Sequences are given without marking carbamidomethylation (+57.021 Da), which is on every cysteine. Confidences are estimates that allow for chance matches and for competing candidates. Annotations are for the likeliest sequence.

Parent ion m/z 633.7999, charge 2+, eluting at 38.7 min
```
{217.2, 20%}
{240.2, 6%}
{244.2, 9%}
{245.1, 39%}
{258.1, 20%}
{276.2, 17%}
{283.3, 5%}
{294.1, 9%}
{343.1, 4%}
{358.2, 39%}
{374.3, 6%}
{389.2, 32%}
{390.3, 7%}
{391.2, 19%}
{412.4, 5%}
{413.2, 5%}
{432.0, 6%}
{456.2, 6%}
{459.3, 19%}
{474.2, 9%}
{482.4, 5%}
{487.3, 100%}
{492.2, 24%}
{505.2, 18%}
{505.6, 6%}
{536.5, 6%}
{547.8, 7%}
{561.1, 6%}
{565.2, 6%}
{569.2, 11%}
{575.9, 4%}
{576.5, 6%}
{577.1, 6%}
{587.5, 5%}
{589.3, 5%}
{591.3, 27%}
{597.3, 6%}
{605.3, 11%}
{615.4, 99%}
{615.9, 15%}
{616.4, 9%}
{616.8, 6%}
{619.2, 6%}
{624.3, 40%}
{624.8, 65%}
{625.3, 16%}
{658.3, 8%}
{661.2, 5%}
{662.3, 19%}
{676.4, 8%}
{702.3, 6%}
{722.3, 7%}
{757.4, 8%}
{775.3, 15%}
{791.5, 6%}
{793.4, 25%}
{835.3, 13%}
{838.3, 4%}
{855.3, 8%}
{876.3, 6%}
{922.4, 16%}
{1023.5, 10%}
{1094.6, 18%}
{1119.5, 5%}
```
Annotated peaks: 244.2 b3, 374.3 y3-NH3, 391.2 y3, 456.2 b5-H2O, 474.2 b5, 492.2 y4, 547.8 y10 2+, 591.3 y5, 605.3 b6, 624.8 precursor-H2O 2+, 658.3 b7-H2O, 662.3 y6, 676.4 b7, 757.4 b8-H2O, 775.3 b8, 793.4 y7, 876.3 b9, 922.4 y8, 1023.5 y9, 1094.6 y10
Candidates:
#1 TAATEMAVTSER (0.99)
Calculated monoisotopic mass: 1265.5922 Da; Precursor mass error: -5.5 ppm; Explained intensity: 32%; Protein: Transporter (AB1Y20_006814, A0AB34J0X7); Protein positions: 307-318; Precursor neutral mass: 1265.585 Da; Order not shown by the fragments: T1-A2, S10-R12

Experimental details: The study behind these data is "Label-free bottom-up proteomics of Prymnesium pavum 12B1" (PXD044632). This one is from Prymnesium parvum. Sample conditions: strain: 12B1; material: lyophilized cell pellet; extract: tryptic peptides (urea/SDS lysate). Cleaved with trypsin. Instrument: Orbitrap Fusion; fragmentation: CID. Fragment masses are of low resolution, good to about 0.5 m/z.